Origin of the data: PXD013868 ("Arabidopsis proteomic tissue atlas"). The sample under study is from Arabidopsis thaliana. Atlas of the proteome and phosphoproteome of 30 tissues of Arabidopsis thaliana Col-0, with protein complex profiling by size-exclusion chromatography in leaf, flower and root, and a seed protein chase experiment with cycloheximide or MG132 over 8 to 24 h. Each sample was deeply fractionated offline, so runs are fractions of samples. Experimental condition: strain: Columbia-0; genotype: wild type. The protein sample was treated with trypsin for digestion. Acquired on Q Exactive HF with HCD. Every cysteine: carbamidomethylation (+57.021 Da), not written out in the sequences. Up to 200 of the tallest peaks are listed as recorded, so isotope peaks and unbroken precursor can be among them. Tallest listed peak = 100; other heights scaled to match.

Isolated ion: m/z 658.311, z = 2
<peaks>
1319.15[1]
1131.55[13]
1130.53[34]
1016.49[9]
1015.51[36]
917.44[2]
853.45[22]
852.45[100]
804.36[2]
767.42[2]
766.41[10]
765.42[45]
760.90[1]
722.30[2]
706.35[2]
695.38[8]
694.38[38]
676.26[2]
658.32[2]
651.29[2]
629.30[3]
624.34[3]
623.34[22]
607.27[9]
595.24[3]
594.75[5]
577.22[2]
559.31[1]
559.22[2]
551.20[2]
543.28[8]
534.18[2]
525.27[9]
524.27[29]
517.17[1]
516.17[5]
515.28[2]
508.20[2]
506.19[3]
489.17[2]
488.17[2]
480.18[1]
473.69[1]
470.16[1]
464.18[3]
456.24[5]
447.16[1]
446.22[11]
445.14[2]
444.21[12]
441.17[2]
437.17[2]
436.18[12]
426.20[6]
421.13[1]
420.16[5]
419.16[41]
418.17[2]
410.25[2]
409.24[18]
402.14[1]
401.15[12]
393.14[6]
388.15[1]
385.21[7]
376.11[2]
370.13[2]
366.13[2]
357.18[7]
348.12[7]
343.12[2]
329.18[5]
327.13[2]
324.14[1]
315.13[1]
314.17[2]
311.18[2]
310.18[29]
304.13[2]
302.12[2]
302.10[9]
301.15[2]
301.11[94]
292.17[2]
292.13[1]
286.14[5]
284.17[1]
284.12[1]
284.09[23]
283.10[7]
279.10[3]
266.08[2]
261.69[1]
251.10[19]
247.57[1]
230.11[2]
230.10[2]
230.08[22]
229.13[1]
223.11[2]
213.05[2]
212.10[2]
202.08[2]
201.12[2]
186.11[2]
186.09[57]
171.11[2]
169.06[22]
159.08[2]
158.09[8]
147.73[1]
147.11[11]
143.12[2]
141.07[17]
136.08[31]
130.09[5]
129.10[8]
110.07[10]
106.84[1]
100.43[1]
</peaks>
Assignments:
- 147.11: y1 +K
- 310.18: y2 +Y
- 409.24: y3 +V
- 524.27: y4 +D
- 623.34: y5 +V
- 694.38: y6 +A
- 765.42: y7 +A
- 852.45: y8 +S
- 1015.51: y9 +Y
- 1130.53: y10 +D
- 186.09: b2 +AN
- 301.11: b3 +D
- 464.18: b4 +Y
- 129.10: y1-18
- 130.09: y1-17
- 292.17: y2-18
- 169.06: b2-17
- 283.10: b3-18
- 284.09: b3-17
- 534.18: b5-17
- 676.26: b7-17
- 158.09: a2
- 436.18: a4
- 141.07: internal-SA-18
- 143.12: internal-AV-28
- 159.08: internal-SA
- 171.11: internal-AV
- 202.08: internal-ND-28
- 212.10: internal-SAA-18
- 223.11: internal-YS-28
- 230.08: internal-ND
- 230.11: internal-SAA
- 251.10: internal-YS
- 279.10: internal-DY
- 286.14: internal-AVD
- 314.17: internal-VDV
- 329.18: internal-SAAV
- 348.12: internal-DYS-18
- 357.18: internal-AAVD
- 366.13: internal-DYS
- 385.21: internal-AVDV
- 393.14: internal-NDY
- 136.08: Imm-Y
- 311.18: y2 isotope
- 410.25: y3 isotope
- 525.27: y4 isotope
- 624.34: y5 isotope
- 695.38: y6 isotope
- 853.45: y8 isotope
- 1131.55: y10 isotope
Peptide call: ANDYSAAVDVYK, probability 99%
Formula: C58H86N14O21 | Backbone bonds with an ion: 10 of 11